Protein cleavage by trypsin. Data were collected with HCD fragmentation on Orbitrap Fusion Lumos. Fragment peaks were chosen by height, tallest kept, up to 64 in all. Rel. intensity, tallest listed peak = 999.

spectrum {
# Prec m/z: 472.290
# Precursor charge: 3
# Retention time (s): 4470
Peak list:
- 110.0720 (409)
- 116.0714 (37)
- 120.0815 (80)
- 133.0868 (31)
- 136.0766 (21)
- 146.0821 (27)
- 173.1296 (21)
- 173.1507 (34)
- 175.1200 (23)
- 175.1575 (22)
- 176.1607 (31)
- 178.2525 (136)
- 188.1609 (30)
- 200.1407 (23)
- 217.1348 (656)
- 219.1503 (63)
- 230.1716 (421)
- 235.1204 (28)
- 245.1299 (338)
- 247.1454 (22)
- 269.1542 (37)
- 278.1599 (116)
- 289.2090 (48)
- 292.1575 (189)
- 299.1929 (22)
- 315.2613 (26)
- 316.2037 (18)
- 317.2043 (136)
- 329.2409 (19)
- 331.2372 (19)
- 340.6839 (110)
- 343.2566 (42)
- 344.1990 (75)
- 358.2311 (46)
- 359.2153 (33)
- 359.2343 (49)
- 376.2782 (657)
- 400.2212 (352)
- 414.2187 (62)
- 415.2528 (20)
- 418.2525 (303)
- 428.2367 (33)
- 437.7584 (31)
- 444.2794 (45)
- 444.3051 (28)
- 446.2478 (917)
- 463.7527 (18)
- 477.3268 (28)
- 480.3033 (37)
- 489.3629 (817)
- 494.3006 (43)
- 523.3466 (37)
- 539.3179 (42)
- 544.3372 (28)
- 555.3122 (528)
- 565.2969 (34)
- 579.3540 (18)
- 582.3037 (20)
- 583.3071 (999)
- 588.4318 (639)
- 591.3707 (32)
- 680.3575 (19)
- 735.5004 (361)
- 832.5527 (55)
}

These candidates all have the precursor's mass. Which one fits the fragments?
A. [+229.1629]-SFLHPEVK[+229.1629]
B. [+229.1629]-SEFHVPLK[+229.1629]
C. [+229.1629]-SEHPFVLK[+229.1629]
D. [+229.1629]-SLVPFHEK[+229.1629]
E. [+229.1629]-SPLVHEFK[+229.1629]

C; [+229.1629]-SEHPFVLK[+229.1629]. b and y ions with a match: 2 for A, 5 for B, 13 for C, 2 for D and 3 for E.

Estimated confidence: 99%
Matched peaks: y1 = 376.28, y2 = 489.36, y3 = 588.43, y4 = 735.50, y5 = 832.55, b1 = 317.20, b2 = 446.25, b3 = 583.31, b3^2 = 292.16, b4 = 680.36, b4^2 = 340.68, b5^2 = 414.22, b6^2 = 463.75, b2-H2O = 428.24, b3-H2O = 565.30, a1 = 289.21, a2 = 418.25, a3 = 555.31, internal-PF-CO = 217.13, internal-FV-CO = 219.15, internal-HP = 235.12, internal-PF = 245.13, internal-FV = 247.15, internal-PFV = 344.20, imm H = 110.07, imm F = 120.08, tag ion = 230.17